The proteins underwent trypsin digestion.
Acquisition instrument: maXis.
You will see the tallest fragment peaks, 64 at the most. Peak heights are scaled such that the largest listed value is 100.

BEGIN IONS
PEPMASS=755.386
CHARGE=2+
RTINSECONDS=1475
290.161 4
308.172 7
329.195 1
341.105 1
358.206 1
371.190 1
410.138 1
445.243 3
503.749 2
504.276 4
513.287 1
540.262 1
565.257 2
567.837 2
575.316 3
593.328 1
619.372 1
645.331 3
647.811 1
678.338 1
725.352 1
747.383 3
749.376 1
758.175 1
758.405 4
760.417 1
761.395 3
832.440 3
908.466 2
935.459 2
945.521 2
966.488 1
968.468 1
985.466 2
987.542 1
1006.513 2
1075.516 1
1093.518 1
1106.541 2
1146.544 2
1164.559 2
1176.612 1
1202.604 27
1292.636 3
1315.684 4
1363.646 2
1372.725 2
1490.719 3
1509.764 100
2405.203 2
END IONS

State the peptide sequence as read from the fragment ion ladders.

The precursor appears at m/z 755.386 with charge 2+; its neutral mass is 1508.757 Da.

Series: y; read from: C-terminus; start: water plus a proton (19.018):
y(n) 504.276: +485.258 = a gap that this step does not resolve
y(n) 575.316: +71.040 = A
y(n) 761.395: +186.079 = W
y(n) 832.440: +71.045 = A
y(n) 945.521: +113.081 = L/I
y(n) 1202.604: +257.083 = a gap that could be C(+57.02) + P, or E + Q
y(n) 1315.684: +113.080 = L/I
y(n) 1372.725: +57.041 = G
The last y ion falls 137.04 short of MH+, which corresponds to H

b ions in order from the N-terminus, measured from a proton (1.007):
b(n) 308.172: +307.165 = a gap that this step does not resolve
b(n) 565.257: +257.085 = a gap that could be C(+57.02) + P, or E + Q
b(n) 678.338: +113.081 = L/I
b(n) 749.376: +71.038 = A
b(n) 935.459: +186.083 = W
b(n) 1093.518: +158.059 = a gap that could be A + S, or G + T
b(n) 1164.559: +71.041 = A
b(n) 1292.636: +128.077 = Q
Last b ion to MH+ minus water: 199.12 = a gap that could be A + K

Between the cleavages of b 1093.518 and y 504.276, by the precursor mass: 87.02 = S

That gives HGL<257.085>LAWASAQ<199.12>; these steps do not settle the rest. I and L are not distinguished.

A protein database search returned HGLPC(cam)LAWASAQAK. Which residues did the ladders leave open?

257.085 = PC(cam) (calculated 257.083)
199.12 = AK (calculated 199.132)
Its calculated mass is 1508.756 Da, and the precursor gives 1508.757.

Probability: 0.99
Annotation:
ion	m/z
y5	504.276
y6	575.316
y7	761.395
y8	832.440
y9	945.521
y11	1202.604
y12	1315.684
y13	1372.725
b3	308.172
b5	565.257
b6	678.338
b7	749.376
b8	935.459
b9^2	503.749
b10	1093.518
b11	1164.559
b12	1292.636
b13	1363.646
b3-18	290.161
b10-18	1075.516
b11-18	1146.544
prec	1509.764